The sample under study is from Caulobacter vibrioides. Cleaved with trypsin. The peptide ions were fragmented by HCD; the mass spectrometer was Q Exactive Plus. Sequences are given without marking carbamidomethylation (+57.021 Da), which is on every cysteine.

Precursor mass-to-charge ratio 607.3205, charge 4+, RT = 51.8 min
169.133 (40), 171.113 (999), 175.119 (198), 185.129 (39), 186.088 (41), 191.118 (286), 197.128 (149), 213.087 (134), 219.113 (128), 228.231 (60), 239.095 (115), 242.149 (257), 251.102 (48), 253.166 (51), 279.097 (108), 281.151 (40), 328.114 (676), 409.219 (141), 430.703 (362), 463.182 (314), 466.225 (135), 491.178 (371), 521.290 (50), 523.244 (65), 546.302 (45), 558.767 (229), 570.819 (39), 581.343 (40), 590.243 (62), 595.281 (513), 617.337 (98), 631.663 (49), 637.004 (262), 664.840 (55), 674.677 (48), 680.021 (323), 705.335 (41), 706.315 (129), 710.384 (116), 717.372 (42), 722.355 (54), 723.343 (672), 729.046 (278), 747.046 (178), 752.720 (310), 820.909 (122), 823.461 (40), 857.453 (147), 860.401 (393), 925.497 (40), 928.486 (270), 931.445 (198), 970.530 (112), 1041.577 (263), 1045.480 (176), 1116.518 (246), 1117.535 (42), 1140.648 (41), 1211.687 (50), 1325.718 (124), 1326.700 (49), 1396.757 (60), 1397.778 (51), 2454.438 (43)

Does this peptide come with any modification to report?
None to report.

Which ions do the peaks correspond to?
175.119 is y1, 409.219 is y3, 595.281 is y5, 723.343 is y6, 860.401 is y7, 430.703 is y7++, 931.445 is y8, 466.225 is y8++, 1045.480 is y9, 523.244 is y9++, 1116.518 is y10, 558.767 is y10++, 664.840 is y12++, 722.355 is y13++, 637.004 is y17+++, 680.021 is y18+++, 729.046 is y19+++, 752.720 is y20+++, 171.113 is b2, 242.149 is b3, 1211.687 is b11, 705.335 is y6-H2O, 706.315 is y6-NH3, 169.133 is internal PV-CO, 185.129 is internal LA, 186.088 is internal AN, 191.118 is internal AF-CO, 197.128 is internal PV, 219.113 is internal AF, 546.302 is internal FELR

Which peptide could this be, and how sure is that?
  GLAFELRPVDLVANAHQGEAYR	99%